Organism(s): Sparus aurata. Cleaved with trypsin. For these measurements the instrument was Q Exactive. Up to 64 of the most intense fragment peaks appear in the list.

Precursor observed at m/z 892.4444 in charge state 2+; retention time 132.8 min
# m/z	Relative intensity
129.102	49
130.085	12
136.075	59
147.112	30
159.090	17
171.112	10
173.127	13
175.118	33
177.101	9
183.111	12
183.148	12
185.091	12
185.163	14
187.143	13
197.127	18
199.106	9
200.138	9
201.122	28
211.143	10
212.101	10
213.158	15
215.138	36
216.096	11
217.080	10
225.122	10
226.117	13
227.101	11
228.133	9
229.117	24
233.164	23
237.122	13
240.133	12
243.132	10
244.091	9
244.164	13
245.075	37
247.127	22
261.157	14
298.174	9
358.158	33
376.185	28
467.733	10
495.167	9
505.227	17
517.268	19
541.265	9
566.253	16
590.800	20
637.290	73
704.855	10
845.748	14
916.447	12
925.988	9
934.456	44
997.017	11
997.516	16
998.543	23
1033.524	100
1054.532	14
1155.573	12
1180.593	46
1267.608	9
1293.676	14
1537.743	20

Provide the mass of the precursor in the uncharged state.
By the relation M = (m/z − 1.00728) × 2, M is 1782.874 Da.

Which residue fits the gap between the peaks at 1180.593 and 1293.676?
The step is 113.083; leucine or isoleucine (L/I) has residue mass 113.084 and matches it.

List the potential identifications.
VAEEHAPSIVFIDEID
Est. probability: 99%
Competing matches: none

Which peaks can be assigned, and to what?
171.112 b2 | 229.117 y2-H2O | 247.127 y2 | 298.174 int(PSI) | 358.158 y3-H2O | 376.185 int(FID) | 467.733 b9²⁺ | 505.227 int(FIDE) | 517.268 b10²⁺ | 566.253 b5 | 590.800 b11²⁺ | 637.290 b6 | 704.855 b13²⁺ | 916.447 b9-H2O | 934.456 b9 | 1033.524 b10 | 1180.593 b11 | 1293.676 b12 | 1537.743 b14